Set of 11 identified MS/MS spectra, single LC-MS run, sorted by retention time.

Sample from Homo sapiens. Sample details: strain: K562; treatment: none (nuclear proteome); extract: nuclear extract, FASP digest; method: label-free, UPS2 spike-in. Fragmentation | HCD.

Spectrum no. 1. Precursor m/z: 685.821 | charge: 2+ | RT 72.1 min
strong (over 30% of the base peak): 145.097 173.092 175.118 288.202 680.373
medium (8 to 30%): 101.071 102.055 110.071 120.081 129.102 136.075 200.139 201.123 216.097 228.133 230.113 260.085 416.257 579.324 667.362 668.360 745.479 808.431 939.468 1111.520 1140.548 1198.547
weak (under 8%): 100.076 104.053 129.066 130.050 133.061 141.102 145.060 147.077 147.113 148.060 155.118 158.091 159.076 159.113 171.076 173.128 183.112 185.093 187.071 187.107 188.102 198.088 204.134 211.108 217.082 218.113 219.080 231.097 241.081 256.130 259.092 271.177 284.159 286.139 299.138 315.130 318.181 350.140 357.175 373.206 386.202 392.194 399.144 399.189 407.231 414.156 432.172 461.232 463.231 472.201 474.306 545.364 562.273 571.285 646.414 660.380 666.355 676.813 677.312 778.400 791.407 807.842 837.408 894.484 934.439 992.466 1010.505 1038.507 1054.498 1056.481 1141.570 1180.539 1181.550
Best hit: TASGDMQTYQIR (confidence 99%)
Species: Homo sapiens | Stretches of unproven order: T1-A2
Peak labels: 101.07 (Q immonium) | 104.05 (M immonium) | 136.08 (Y immonium) | 145.06 (int SG) | 145.10 (a(2)) | 158.09 (y(1)-17) | 159.08 (int AS) | 173.09 (b(2)) | 175.12 (y(1)) | 198.09 (int ASG-18) | 216.10 (int ASG) | 230.11 (int QT) | 260.09 (int SGD) | 271.18 (y(2)-17) | 288.20 (y(2)) | 299.14 (b(4)-18) | 414.16 (b(5)-18) | 416.26 (y(3)) | 432.17 (b(5)) | 461.23 (y(7)-18^2+) | 579.32 (y(4)) | 676.81 (p-18^2+) | 677.31 (p-17^2+) | 680.37 (y(5)) | 791.41 (y(6)-17) | 808.43 (y(6)) | 939.47 (y(7)) | 1054.50 (y(8)) | 1111.52 (y(9)) | 1180.54 (y(10)-18) | 1181.55 (y(10)-18 13C) | 1198.55 (y(10))

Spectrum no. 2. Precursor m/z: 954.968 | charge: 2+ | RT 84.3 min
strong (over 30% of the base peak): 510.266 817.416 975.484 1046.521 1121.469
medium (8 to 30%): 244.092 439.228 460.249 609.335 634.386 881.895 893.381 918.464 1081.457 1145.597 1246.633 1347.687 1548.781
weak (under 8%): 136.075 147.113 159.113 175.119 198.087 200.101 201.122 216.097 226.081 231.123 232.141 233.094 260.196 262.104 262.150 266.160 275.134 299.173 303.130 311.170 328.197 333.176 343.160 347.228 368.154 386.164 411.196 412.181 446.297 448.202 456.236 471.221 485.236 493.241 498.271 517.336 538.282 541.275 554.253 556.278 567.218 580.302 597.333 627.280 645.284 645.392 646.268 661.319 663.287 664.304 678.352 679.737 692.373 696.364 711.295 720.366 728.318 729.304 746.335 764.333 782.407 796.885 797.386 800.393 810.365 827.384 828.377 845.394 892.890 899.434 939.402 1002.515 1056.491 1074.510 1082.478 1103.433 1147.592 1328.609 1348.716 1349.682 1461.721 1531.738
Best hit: SSSVSNTTVAGTPPYPTSR (confidence 99%)
Species: Homo sapiens | Stretches of unproven order: V4-S5, P14-Y15, P16-T17
Peak labels: 136.08 (Y immonium) | 175.12 (y(1)) | 198.09 (int NT-18) | 201.12 (int TV) | 216.10 (int NT) | 244.09 (b(3)-18) | 262.10 (b(3)) | 262.15 (y(2)) | 303.13 (int SNT) | 343.16 (b(4)-18) | 448.20 (b(5)) | 460.25 (y(4)) | 556.28 (int PPYPT) | 645.28 (b(7)-18) | 646.27 (b(7)-17) | 663.29 (b(7)) | 720.37 (y(6)) | 746.34 (b(8)-18) | 764.33 (b(8)) | 800.39 (y(7)-17) | 817.42 (y(7)) | 845.39 (b(9)-18) | 918.46 (y(8)) | 975.48 (y(9)) | 1046.52 (y(10)) | 1074.51 (b(12)-18) | 1145.60 (y(11)) | 1246.63 (y(12)) | 1347.69 (y(13)) | 1461.72 (y(14)) | 1531.74 (y(15)-17)

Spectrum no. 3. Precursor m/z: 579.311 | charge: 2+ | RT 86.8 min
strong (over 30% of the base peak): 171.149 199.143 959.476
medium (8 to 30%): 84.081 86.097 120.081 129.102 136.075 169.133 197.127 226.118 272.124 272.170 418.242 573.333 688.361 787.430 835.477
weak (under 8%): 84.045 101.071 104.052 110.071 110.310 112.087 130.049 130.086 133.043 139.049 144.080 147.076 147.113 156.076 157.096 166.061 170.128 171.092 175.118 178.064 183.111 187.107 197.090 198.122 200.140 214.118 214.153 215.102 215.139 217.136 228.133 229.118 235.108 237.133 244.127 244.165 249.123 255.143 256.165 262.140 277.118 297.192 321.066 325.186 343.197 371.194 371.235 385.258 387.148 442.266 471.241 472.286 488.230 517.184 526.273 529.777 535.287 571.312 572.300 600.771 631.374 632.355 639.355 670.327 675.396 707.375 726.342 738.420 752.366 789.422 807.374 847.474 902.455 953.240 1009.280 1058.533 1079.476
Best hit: VVGDVDTSLPR (confidence 99%)
Species: Homo sapiens | Stretches of unproven order: none
Peak labels: 86.10 (L/I immonium) | 112.09 (R-17 immonium) | 129.10 (int VG-28) | 157.10 (int VG) | 171.15 (a(2)) | 175.12 (y(1)) | 187.11 (int DV-28) | 199.14 (b(2)) | 215.10 (int DV) | 255.14 (y(2)-17) | 256.17 (b(3)) | 272.12 (int VGD) | 272.17 (y(2)) | 343.20 (a(4)) | 371.19 (b(4)) | 385.26 (y(3)) | 387.15 (int GDVD) | 471.24 (y(9)-18^2+) | 472.29 (y(4)) | 529.78 (y(10)^2+) | 573.33 (y(5)) | 688.36 (y(6)) | 787.43 (y(7)) | 902.46 (y(8)) | 959.48 (y(9))

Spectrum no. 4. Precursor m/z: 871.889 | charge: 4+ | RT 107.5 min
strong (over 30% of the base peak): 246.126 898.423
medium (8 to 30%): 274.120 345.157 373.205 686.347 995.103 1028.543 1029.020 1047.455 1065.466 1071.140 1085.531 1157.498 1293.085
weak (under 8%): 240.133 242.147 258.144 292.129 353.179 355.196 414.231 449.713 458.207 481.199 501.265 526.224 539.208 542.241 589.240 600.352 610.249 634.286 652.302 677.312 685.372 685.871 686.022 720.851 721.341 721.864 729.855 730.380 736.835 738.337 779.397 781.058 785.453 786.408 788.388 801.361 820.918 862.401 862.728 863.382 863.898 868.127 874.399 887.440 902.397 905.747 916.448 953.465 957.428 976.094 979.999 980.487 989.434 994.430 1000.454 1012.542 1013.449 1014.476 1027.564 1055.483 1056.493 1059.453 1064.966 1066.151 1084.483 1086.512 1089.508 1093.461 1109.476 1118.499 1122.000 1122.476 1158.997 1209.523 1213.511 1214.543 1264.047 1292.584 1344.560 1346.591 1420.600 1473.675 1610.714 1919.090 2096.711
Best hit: C(cam)IAGTGPDEPEKLEGAEEEKMEADPDGQQPEK (confidence 90%)
Species: Homo sapiens | Stretches of unproven order: C1-I2, G4-E9, P10-E14, G15-E19, M21-E22, G27-Q28, P30-K32
Peak labels: 242.15 (int IAG) | 246.13 (a(2)) | 258.14 (y(2)-18) | 274.12 (b(2)) | 345.16 (b(3)) | 355.20 (y(3)-18) | 373.21 (y(3)) | 449.71 (y(8)^2+) | 501.27 (y(4)) | 526.22 (int PDGQQ) | 542.24 (b(6)-18) | 686.35 (y(6)) | 736.84 (y(13)^2+) | 801.36 (y(7)) | 898.42 (y(8)) | 994.43 (y(18)^2+) | 1013.45 (y(9)) | 1047.46 (y(29)^3+) | 1071.14 (y(30)^3+) | 1084.48 (y(10)) | 1292.58 (y(23)^2+) | 1293.09 (y(23)^2+ 13C) | 1344.56 (y(12))

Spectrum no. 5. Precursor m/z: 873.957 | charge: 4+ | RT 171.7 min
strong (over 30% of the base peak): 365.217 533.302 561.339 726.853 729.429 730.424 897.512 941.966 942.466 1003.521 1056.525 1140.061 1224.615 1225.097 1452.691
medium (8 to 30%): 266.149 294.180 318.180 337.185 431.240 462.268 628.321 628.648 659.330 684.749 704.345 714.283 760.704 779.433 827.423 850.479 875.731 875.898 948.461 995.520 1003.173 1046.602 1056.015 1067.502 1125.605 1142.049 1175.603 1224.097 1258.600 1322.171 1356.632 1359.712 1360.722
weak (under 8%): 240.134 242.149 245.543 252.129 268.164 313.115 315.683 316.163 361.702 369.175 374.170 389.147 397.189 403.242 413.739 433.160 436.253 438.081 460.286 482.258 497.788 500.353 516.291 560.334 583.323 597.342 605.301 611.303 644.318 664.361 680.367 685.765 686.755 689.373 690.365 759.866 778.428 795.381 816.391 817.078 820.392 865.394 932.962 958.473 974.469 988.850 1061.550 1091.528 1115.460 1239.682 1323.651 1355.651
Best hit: AFVPAPPVAPVPAPAPMPPVHPPPPMEDEPTSKK (confidence 99%)
Species: Homo sapiens | Stretches of unproven order: A1-V3, P4-A5, P10-V11, P16-M17, P18-V20, P24-D28, P30-K34
Peak labels: 240.13 (int APA) | 266.15 (int PAP) | 268.16 (int VPA) | 294.18 (int PPV) | 318.18 (b(3)) | 337.19 (int PAPA) | 365.22 (int VPAP) | 397.19 (int PAPM) | 431.24 (int PPVH) | 462.27 (int PAPPV) | 533.30 (int PAPPVA) | 560.33 (y(5)) | 561.34 (int PPVAPV) | 583.32 (b(6)) | 628.32 (y(17)^3+) | 659.33 (int PMPPVH) | 680.37 (b(7)) | 689.37 (y(6)) | 704.35 (y(19)^3+) | 726.85 (y(13)^2+) | 779.43 (b(8)) | 795.38 (y(14)^2+) | 850.48 (b(9)) | 932.96 (y(17)-18^2+) | 941.97 (y(17)^2+) | 942.47 (y(17)^2+ 13C) | 1003.17 (y(29)^3+) | 1046.60 (b(11)) | 1056.02 (y(19)^2+) | 1056.53 (y(19)^2+ 13C) | 1091.53 (y(20)^2+) | 1140.06 (y(21)^2+) | 1175.60 (y(22)^2+) | 1224.10 (y(23)^2+) | 1258.60 (y(11)) | 1322.17 (y(25)^2+) | 1355.65 (y(12)) | 1452.69 (y(13))

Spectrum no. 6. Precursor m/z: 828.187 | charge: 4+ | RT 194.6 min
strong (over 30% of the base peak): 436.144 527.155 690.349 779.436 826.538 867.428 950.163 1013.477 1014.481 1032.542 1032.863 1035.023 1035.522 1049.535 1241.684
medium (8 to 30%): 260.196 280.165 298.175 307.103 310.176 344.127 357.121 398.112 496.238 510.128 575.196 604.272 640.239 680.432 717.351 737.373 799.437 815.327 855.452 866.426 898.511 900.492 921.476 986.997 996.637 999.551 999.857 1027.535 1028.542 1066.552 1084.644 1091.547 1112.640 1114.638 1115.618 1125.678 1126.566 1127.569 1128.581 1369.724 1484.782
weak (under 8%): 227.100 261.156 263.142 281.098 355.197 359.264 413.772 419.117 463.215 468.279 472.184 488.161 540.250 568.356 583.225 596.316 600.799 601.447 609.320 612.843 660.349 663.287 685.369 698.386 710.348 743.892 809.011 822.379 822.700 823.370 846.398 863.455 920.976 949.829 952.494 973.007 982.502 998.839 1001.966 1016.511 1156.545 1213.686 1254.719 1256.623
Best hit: LTTFPRPVTVEPMDQLDDEEGLPEKLVIK (confidence 99%)
Species: Homo sapiens | Stretches of unproven order: L1-T2, P5-V10, P12-M13, G21-L22, P23-L26, I28-K29
Peak labels: 260.20 (y(2)) | 298.18 (b(3)-18) | 344.13 (int PMD) | 355.20 (int PEK) | 359.26 (y(3)) | 413.77 (y(7)^2+) | 468.28 (int LPEK) | 472.18 (int PMDQ) | 612.84 (b(11)-17^2+) | 680.43 (int PEKLVI) | 685.37 (y(12)^2+) | 690.35 (y(18)^3+) | 698.39 (b(6)-18) | 799.44 (y(14)^2+) | 826.54 (y(7)) | 863.46 (y(15)^2+) | 920.98 (y(16)^2+) | 949.83 (y(25)^3+) | 996.64 (y(9)) | 998.84 (y(26)^3+) | 1032.54 (y(27)^3+) | 1035.02 (y(18)^2+) | 1035.52 (y(18)^2+ 13C) | 1084.64 (a(10)) | 1112.64 (b(10)) | 1125.68 (y(10)) | 1213.69 (a(11)) | 1241.68 (b(11)) | 1254.72 (y(11)) | 1484.78 (y(13))

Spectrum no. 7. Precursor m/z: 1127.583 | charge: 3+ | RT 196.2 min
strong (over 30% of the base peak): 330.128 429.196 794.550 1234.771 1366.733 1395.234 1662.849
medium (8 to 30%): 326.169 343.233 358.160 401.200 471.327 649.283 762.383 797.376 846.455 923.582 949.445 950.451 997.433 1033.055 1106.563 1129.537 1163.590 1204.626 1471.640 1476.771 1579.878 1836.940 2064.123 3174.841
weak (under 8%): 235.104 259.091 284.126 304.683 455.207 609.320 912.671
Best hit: AEEVYGPEVETIVQEEDTQPLTEPIIKPVK (confidence 90%)
Species: Homo sapiens | Stretches of unproven order: A1-E3, P7-I12, V13-Q19, P20-T22, P24-I26, P28-K30
Peak labels: 259.09 (int EE) | 326.17 (int PEV) | 330.13 (b(3)) | 343.23 (y(3)) | 358.16 (int EEV) | 401.20 (a(4)) | 429.20 (b(4)) | 471.33 (y(4)) | 649.28 (b(6)) | 794.55 (y(7)) | 923.58 (y(8)) | 1234.77 (y(11)) | 1366.73 (y(24)^2+) | 1395.23 (y(25)^2+) | 1476.77 (y(26)^2+) | 2064.12 (y(18))

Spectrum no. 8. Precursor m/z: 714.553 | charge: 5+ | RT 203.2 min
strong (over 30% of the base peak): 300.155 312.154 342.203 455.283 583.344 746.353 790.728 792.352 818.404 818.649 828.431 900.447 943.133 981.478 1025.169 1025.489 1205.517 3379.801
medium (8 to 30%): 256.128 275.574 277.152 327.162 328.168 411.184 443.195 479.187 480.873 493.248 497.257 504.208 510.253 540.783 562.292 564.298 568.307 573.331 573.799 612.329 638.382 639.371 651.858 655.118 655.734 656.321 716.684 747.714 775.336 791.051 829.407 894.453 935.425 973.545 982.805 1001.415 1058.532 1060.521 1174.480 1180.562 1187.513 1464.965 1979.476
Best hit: AIDPVMDGASEIELVFRPHPTLMEKDDSAQTR (confidence 90%)
Species: Homo sapiens | Stretches of unproven order: A1-D3, P4-V5, G8-A9, S10-E11, L14-H19, P20-K25, S28-R32
Peak labels: 300.16 (b(3)) | 312.15 (int DPV) | 328.17 (int PVM) | 342.20 (int ELV) | 443.20 (int DPVM) | 455.28 (int IELV) | 504.21 (int MEKD) | 562.29 (y(5)) | 746.35 (y(13)^2+) | 747.71 (y(19)^3+) | 790.73 (y(20)^3+) | 792.35 (y(7)) | 828.43 (y(21)^3+) | 900.45 (y(23)^3+) | 943.13 (y(25)^3+) | 981.48 (y(26)^3+) | 1025.17 (y(27)^3+)

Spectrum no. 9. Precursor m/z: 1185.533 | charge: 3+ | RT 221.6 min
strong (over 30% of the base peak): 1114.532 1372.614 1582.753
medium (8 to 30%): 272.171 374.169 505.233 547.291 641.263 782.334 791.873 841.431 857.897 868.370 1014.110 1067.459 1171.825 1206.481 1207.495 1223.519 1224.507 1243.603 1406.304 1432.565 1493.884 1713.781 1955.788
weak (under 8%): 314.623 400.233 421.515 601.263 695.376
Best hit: QIAHLGDDDEEPEFSSAMPLEEGDTFFFQPR (confidence 90%)
Species: Homo sapiens | Stretches of unproven order: Q1-E11, P12-A17, P19-L20, G23-T25, P30-R31
Peak labels: 272.17 (y(2)) | 374.17 (int PEF) | 400.23 (y(3)) | 547.29 (y(4)) | 791.87 (y(13)^2+) | 841.43 (y(6)) | 1114.53 (y(9)) | 1206.48 (b(11)-17) | 1223.52 (b(11)) | 1372.61 (y(11)) | 1432.57 (b(13)-17) | 1582.75 (y(13)) | 1713.78 (y(14)) | 1955.79 (b(18)-17)

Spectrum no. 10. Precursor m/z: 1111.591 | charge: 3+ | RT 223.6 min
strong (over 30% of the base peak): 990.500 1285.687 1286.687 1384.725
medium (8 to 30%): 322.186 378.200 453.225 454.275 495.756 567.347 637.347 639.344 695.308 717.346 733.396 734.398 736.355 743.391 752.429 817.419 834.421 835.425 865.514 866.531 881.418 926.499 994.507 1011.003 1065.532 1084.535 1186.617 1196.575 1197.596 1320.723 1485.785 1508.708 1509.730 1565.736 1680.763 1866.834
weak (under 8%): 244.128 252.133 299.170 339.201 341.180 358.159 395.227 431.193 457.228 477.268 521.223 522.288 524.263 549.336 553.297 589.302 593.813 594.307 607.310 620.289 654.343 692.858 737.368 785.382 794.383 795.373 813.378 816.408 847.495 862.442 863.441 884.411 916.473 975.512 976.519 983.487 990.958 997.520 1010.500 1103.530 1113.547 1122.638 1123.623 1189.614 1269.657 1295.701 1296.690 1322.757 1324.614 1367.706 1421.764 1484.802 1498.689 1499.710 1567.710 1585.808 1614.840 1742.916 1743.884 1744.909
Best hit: GQIPATALLPTMTPDGLAVTPTPVPVVGSQM(ox)TR (confidence 90%)
Species: Homo sapiens | Stretches of unproven order: G1-I3, P4-A7, P10-T13, P14-V19, P21-T22, P23-V24, P25-V26, G28-R33
Peak labels: 244.13 (int ATA) | 299.17 (b(3)) | 339.20 (int QIP) | 341.18 (int PATA) | 395.23 (int PTPV) | 431.19 (int PTMT) | 495.76 (y(9)^2+) | 549.34 (int PVPVVG) | 553.30 (int PDGLAV) | 567.35 (int PATALL) | 593.81 (y(11)^2+) | 620.29 (y(5)-18) | 639.34 (b(7)) | 692.86 (y(13)^2+) | 695.31 (y(6)) | 743.39 (y(14)^2+) | 752.43 (b(8)) | 794.38 (y(7)) | 847.50 (b(9)-18) | 865.51 (b(9)) | 926.50 (y(9)-64) | 990.50 (y(9)) | 1186.62 (y(11)) | 1269.66 (y(12)-18) | 1295.70 (b(13)) | 1320.72 (y(13)-64) | 1367.71 (y(13)-17) | 1384.73 (y(13)) | 1421.76 (y(14)-64) | 1485.79 (y(14))

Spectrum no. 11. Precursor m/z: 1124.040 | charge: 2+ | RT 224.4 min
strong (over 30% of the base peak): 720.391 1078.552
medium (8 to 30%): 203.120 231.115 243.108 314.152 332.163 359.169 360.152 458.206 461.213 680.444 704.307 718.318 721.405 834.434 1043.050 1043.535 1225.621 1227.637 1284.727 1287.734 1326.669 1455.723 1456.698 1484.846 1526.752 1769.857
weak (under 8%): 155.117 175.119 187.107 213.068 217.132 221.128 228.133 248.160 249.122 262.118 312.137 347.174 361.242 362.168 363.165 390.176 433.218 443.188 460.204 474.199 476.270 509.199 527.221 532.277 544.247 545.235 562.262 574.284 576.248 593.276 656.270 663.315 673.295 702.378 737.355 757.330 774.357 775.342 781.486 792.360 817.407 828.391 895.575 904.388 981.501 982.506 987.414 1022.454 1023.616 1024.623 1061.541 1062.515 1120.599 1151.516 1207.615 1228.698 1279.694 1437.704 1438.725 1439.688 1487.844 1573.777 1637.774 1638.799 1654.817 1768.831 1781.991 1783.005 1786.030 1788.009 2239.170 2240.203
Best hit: VMTFNQAETFPFNPFDLTK (confidence 99%)
Species: Homo sapiens | Stretches of unproven order: V1-M2, P14-F15, T18-K19
Peak labels: 203.12 (a(2)) | 221.13 (int TF-28) | 231.12 (b(2)) | 243.11 (int NQ) | 248.16 (y(2)) | 249.12 (int TF) | 262.12 (int FN) | 314.15 (b(3)-18) | 332.16 (b(3)) | 359.17 (int PFN) | 360.15 (int PFD) | 361.24 (y(3)) | 363.17 (int TFN) | 390.18 (int FNQ) | 443.19 (int NQAE) | 461.21 (int FNQA) | 474.20 (int NPFD) | 476.27 (y(4)) | 574.28 (int PFDLT) | 576.25 (b(5)-17) | 593.28 (b(5)) | 702.38 (y(6)-18) | 704.31 (b(6)-17) | 718.32 (int PFNPFD) | 720.39 (y(6)) | 774.36 (b(7)-18) | 775.34 (b(7)-17) | 792.36 (b(7)) | 817.41 (y(7)-17) | 834.43 (y(7)) | 904.39 (b(8)-17) | 981.50 (y(8)) | 1022.45 (b(9)) | 1078.55 (y(9)) | 1151.52 (b(10)-18) | 1207.62 (y(10)-18) | 1225.62 (y(10)) | 1326.67 (y(11)) | 1437.70 (y(12)-18) | 1455.72 (y(12)) | 1526.75 (y(13)) | 1637.77 (y(14)-17) | 1654.82 (y(14)) | 1768.83 (y(15))